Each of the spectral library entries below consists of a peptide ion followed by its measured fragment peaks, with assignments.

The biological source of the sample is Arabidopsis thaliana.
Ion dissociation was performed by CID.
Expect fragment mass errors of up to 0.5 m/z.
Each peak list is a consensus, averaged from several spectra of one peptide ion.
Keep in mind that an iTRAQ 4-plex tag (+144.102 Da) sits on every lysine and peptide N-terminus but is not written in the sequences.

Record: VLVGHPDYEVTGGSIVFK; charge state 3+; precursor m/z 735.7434
291.30 13 y1
431.69 12 b7²⁺
438.32 32 y2
487.38 18
513.46 17 b4 or b8²⁺
537.39 52 y3
538.45 13 y3 isotope
577.95 87 b9²⁺
588.42 84
589.43 21
613.61 20
627.51 95 b10²⁺
650.45 51 y4 or b5
669.09 63
677.99 50 b11²⁺
687.46 20
694.59 11
697.24 28
697.97 13
705.60 12
706.55 32 b12²⁺
707.72 13
709.42 11
712.68 11
713.78 17
714.74 26
715.72 12
717.53 21
718.50 11
719.80 11
720.68 32
722.72 13
723.81 34
724.55 14
725.66 19
726.65 35
746.11 19
760.10 56
769.60 74 b14-H2O²⁺ or y13-H2O²⁺
778.63 74 y13²⁺ or b14²⁺
794.55 24 y6
795.63 17
801.20 12
809.33 40
810.11 33
826.13 100 b15-H2O²⁺
834.92 22 b15²⁺
835.61 15
851.58 55 y7
852.53 14 y7 isotope
860.15 29
861.23 11
879.46 11
884.71 56 b16²⁺
952.57 50 y8
953.56 20 y8 isotope
958.19 63 b17²⁺
974.31 12
1021.10 12
1022.27 13
1029.77 16
1030.83 30
1031.73 35
1051.63 11 y9
Probability correct: 0.99

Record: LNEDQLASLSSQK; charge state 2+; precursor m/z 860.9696
372.37 4 b2
419.29 3 y2
501.29 19 b3
506.31 22 y3
507.37 3 y3 isotope
593.34 53 y4
594.33 14 y4 isotope
598.36 4 b4-H2O
599.28 5 b4-NH3
615.35 5
616.35 100 b4
617.35 22 b4 isotope
706.48 26 y5
707.51 8 y5 isotope
716.50 5 a5
728.48 3
744.41 74 b5
745.41 23 b5 isotope
793.49 81 y6
794.48 21 y6 isotope
816.44 3
828.70 12
829.56 20
840.39 8 b6-NH3
843.23 32
852.28 84 prec-H2O²⁺
910.54 3 b7-H2O
911.48 2
928.48 57 b7
929.50 26 b7 isotope
977.56 33 y8
978.59 15 y8 isotope
997.48 17 b8-H2O
998.53 9
1015.49 16 b8
1016.53 7 b8 isotope
1088.60 22 y9-NH3
1089.59 11 y9-NH3 isotope
1105.60 66 y9
1106.64 29 y9 isotope
1110.57 29 b9-H2O
1111.64 15 b9-H2O isotope
1128.60 4 b9
1129.60 3 b9 isotope
1197.61 7 b10-H2O
1202.63 3 y10-H2O
1215.60 9 b10
1216.66 4 b10 isotope
1220.66 27 y10
1221.70 13 y10 isotope
1222.69 4
1284.69 3 b11-H2O
1349.69 8 y11
1350.69 5 y11 isotope
1412.75 5 b12-H2O
1430.68 7 b12
1446.76 4 y12-NH3
1448.74 2
1463.74 20 y12
1464.80 12 y12 isotope
1559.87 2
1576.86 16
1577.81 12
1588.85 5
Probability correct: 0.99